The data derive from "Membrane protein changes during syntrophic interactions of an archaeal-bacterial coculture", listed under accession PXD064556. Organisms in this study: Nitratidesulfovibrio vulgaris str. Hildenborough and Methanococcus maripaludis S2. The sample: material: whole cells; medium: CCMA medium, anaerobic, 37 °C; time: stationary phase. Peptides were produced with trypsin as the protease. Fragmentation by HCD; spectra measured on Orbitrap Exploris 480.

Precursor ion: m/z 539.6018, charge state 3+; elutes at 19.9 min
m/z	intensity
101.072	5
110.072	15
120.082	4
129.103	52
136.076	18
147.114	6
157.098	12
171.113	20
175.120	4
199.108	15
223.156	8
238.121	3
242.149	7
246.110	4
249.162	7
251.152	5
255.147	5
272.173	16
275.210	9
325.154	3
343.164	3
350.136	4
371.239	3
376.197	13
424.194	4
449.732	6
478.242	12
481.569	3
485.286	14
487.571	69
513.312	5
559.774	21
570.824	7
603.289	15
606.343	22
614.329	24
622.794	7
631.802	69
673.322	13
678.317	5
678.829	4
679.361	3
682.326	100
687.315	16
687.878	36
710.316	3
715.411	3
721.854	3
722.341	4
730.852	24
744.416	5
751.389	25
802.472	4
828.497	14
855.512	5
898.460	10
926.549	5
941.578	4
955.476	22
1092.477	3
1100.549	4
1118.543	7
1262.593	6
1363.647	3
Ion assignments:
175.120,y1
272.173,y2
371.239,y3
485.286,y4
614.329,y5
751.389,y6
376.197,y6++
898.460,y7
449.732,y7++
955.476,y8
478.242,y8++
1118.543,y9
559.774,y9++
603.289,y10++
1262.593,y11
631.802,y11++
1363.647,y12
682.326,y12++
730.852,y13++
487.571,y13+++
157.098,b2
673.322,b13++
255.147,y2-NH3
622.794,y11-H2O++
721.854,y13-H2O++
722.341,y13-NH3++
129.103,a2
171.113,internal PT-CO
199.108,internal PT
246.110,internal TGS
325.154,internal ENV-H2O
343.164,internal ENV
110.072,Imm-H
120.082,Imm-F
136.076,Imm-Y
Call: GVPTGSYGFHENVPR [secure, 99%]
Modifications: none; Elemental formula: C72H105N21O22; Precursor error: +5.7 ppm; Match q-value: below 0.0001; Protein match: Peptidyl-prolyl cis-trans isomerase (ppiB-2, Q72AW7); Position in protein: 138-152; Taxon: Nitratidesulfovibrio vulgaris; Residues the ladder does not order: G1-V2